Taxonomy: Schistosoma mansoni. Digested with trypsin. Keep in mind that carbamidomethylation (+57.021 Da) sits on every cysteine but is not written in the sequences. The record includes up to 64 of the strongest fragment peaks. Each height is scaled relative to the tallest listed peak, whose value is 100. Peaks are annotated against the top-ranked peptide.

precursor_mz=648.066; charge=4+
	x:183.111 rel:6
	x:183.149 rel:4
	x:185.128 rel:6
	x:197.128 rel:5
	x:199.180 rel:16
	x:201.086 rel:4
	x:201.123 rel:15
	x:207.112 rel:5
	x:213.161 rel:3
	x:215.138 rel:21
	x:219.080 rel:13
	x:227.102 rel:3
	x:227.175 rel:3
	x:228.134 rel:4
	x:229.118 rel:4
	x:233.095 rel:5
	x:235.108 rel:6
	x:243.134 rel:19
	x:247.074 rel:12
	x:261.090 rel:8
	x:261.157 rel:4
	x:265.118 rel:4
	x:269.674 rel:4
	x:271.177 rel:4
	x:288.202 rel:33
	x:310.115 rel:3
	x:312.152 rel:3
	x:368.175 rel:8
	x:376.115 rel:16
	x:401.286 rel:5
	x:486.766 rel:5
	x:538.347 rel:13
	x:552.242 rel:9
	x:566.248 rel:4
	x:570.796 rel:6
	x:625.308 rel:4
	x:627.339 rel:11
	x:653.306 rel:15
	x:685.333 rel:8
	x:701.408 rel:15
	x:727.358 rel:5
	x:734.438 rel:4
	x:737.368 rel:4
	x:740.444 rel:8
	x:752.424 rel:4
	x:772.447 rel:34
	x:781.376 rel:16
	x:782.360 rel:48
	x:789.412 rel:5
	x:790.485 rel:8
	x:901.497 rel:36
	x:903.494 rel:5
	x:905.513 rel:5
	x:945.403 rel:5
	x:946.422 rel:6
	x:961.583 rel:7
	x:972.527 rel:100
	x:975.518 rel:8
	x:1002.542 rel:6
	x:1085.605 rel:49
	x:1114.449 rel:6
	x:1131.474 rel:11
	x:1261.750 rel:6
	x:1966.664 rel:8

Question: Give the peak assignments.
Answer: 288.202 -> y2+ +LR | 401.286 -> y3+ +L | 538.347 -> y4+ +H | 269.674 -> y4++ | 701.408 -> y5+ +Y | 772.447 -> y6+ +A | 901.497 -> y7+ +E | 972.527 -> y8+ +A | 486.766 -> y8++ | 1085.605 -> y9+ +I | 368.175 -> b3+ +MVH | 653.306 -> b6+ +N(deam)GI | 782.360 -> b7+ +E | 945.403 -> b8+ +Y | 1131.474 -> b10+ +AD | 566.248 -> b10++ | 271.177 -> y2-NH3+ | 233.095 -> b4-H2O++ | 1114.449 -> b10-NH3+ | 625.308 -> a6+ | 185.128 -> internal-IA | 199.180 -> internal-LI-CO | 201.086 -> internal-AE | 207.112 -> internal-YA-CO | 215.138 -> internal-IE-CO | 219.080 -> internal-DM-CO | 227.175 -> internal-LI | 235.108 -> internal-YA | 243.134 -> internal-IE | 247.074 -> internal-DM | 261.090 -> internal-ME | 310.115 -> internal-HN(deam)G | 376.115 -> internal-DME

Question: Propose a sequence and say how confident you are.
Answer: MVHN(deam)GIEYADMELIAEAYHLLR
Probability: 95%

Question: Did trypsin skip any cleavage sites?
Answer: Missed sites: 0.

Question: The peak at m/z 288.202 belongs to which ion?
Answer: m/z 288.202 corresponds to y2+, i.e. the last 2 residues (LR), charge 1+.

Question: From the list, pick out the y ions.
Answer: y2, y3, y4, y5, y6, y7, y8 and y9.

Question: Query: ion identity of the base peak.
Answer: The ion observed at m/z 972.527 is y8+. It represents the last 8 residues (AEAYHLLR), charge 1+.